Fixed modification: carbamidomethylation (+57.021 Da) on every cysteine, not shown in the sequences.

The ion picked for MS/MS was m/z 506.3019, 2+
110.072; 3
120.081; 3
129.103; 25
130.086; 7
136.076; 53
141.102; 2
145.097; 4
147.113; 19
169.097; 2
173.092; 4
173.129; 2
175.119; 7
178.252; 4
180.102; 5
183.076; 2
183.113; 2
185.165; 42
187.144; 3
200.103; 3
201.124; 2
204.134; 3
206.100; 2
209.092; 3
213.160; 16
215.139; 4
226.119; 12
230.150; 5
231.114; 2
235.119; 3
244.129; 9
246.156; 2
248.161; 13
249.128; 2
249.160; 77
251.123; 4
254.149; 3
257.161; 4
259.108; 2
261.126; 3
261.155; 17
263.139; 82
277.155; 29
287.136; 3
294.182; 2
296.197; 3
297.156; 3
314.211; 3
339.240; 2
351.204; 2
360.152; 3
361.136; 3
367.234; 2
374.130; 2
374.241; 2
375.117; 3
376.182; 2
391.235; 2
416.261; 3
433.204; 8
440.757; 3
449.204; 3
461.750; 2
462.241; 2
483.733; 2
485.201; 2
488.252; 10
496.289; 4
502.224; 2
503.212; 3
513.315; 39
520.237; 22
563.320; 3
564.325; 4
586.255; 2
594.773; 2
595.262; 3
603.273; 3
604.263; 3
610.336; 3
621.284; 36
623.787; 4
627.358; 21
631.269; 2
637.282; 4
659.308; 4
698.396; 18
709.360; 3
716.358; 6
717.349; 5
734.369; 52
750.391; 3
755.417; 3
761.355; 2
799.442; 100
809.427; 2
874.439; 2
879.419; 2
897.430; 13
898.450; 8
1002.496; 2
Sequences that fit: {"LVTANPGIAR": "secure"}
Modifications: none | Molecular formula: C44H78N14O13 | Precursor mass error: +1.9 ppm | Explained intensity: 29% | Bonds covered: 7 of 9 | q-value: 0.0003 | Measured neutral mass: 1010.589 Da
Labelled peaks:
  175.12 y1
  185.17 a2
  213.16 b2
  246.16 y2
  257.16 y5^2+
  287.14 internal TAN
  296.20 b3-H2O
  314.21 b3
  367.23 b4-H2O
  416.26 y4
  440.76 y9-H2O^2+
  496.29 y5-NH3
  513.32 y5
  610.34 y6-NH3
  627.36 y6
  698.40 y7
  799.44 y8
Probable co-eluting peptide: LYLTSGDNK (2+, m/z 505.76): y1 147.11, y2 261.16, b2 277.16, y3 376.18, y4 433.20, y5 520.24, y6 621.28, y7 734.37, y8 897.43

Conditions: The sample originates from Moorella thermoacetica ATCC 39073. Sample conditions: strain: ATCC 39073. Peptides were produced with trypsin as the protease. MS2 spectra: HCD, acquired on Orbitrap Fusion Lumos.